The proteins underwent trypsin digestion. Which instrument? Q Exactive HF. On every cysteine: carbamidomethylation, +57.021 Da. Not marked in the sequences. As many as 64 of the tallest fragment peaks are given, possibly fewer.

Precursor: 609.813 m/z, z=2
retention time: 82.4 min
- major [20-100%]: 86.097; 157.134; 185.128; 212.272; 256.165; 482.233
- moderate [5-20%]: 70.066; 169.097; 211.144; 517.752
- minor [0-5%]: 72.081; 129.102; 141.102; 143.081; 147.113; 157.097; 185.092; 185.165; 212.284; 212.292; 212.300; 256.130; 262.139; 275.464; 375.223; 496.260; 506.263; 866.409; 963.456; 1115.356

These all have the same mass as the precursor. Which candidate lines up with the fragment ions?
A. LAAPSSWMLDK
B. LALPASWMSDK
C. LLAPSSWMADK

A - LAAPSSWMLDK.

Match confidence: 99%
Fragment ions: 147.113 y1 +K, 262.139 y2 +D, 375.223 y3 +L, 506.263 y4 +M, 866.409 y7 +SSW, 963.456 y8 +P, 482.233 y8^2, 517.752 y9^2 +A, 185.128 b2 +LA, 256.165 b3 +A, 129.102 y1-H2O, 157.134 a2, 141.102 int AP-CO, 143.081 int AA, 157.097 int PS-CO, 169.097 int AP, 185.092 int PS, 256.130 int APS, 70.066 imm(P), 86.097 imm(L/I)